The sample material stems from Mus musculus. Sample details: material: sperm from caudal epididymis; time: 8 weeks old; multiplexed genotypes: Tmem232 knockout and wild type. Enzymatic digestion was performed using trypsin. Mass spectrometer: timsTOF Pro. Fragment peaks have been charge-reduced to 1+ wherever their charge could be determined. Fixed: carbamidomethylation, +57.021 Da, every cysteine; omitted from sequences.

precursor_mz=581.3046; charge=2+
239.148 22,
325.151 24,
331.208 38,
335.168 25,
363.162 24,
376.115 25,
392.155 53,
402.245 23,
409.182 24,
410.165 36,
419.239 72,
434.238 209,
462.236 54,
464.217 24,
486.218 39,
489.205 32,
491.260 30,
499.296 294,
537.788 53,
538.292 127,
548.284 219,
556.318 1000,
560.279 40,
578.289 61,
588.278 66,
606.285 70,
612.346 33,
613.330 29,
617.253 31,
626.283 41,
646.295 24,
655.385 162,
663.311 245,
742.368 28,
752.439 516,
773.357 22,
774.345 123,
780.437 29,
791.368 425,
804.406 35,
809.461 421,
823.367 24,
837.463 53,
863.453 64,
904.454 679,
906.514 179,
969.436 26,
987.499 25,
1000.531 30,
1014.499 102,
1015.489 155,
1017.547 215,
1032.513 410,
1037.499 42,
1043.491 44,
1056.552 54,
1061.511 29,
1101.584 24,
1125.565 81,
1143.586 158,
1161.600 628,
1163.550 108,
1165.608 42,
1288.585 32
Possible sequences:
1) SGQ[-17.0265]PGPVGPAGVR (confidence 75%)
Measured neutral mass: 1160.595 Da
Fragment matches:
331.208: y3
402.245: y4
499.296: y5
556.318: y6
655.385: y7
752.439: y8
809.461: y9
906.514: y10
1017.547: y11
537.788: y12²⁺
410.165: b5
606.285: b7
663.311: b8
987.499: b12
1000.531: y11-NH3
392.155: b5-H2O
489.205: b6-H2O
588.278: b7-H2O
578.289: a7
1161.600: prec
363.162: internal-Q[-17.0265]PGP